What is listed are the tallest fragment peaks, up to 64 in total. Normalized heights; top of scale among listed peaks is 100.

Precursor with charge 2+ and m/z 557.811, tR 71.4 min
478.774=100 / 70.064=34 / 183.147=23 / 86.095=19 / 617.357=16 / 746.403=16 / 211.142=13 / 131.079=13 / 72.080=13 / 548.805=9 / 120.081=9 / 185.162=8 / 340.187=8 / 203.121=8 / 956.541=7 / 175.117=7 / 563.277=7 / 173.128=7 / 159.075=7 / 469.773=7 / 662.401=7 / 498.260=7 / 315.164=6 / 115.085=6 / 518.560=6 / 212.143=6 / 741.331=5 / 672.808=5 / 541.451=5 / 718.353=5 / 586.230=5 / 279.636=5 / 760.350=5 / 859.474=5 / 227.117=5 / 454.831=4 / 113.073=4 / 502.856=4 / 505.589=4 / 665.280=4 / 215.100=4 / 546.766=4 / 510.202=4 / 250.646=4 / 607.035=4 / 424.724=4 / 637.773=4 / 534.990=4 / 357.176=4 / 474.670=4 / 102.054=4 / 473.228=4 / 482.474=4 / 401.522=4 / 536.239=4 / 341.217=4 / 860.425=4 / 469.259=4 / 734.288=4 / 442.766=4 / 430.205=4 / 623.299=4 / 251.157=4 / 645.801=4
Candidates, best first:
1. GTPIESLLER - confident
Theoretical neutral mass: 1113.6030 Da; Share of listed intensity explained: 56%; Bond coverage: 5 of 9; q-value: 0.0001; Source protein: Dihydroorotate dehydrogenase (quinone) (pyrD, I3R8P0); Position in protein: 38-47; Organism: Haloferax mediterranei; Observed mass: 1113.607 Da; Stretches of unproven order: G1-T2, S6-E9
Interpreted peaks: imm. P = 70.064, imm. L/I = 86.095, imm. E = 102.054, a2 = 131.079, b2 = 159.075, y1 = 175.117, internal PI-CO = 183.147, internal PI = 211.142, internal PIE = 340.187, y8-H2O^2 = 469.773, y8^2 = 478.774, b5 = 498.260, precursor-H2O^2 = 548.805, y5 = 617.357, y6 = 746.403, y7 = 859.474, y8 = 956.541

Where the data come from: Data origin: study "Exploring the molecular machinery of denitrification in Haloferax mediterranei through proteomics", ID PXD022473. Species of origin: Haloferax mediterranei ATCC 33500. Conditions of this sample: strain: R-4 (ATCC 33500); material: membrane fraction (detergent micelles); genotype: wild type; treatment: anaerobic with 50 mM nitrate (denitrifying); time: 6 days anaerobic incubation; medium: 20% salt water with 0.5% yeast extract; extract: Triton X-100 solubilised membrane proteins; method: reversed-phase peptide LC, positive ESI QTOF, Auto MS/MS. Digestion of the proteins employed trypsin. The experiment used CID for fragmentation.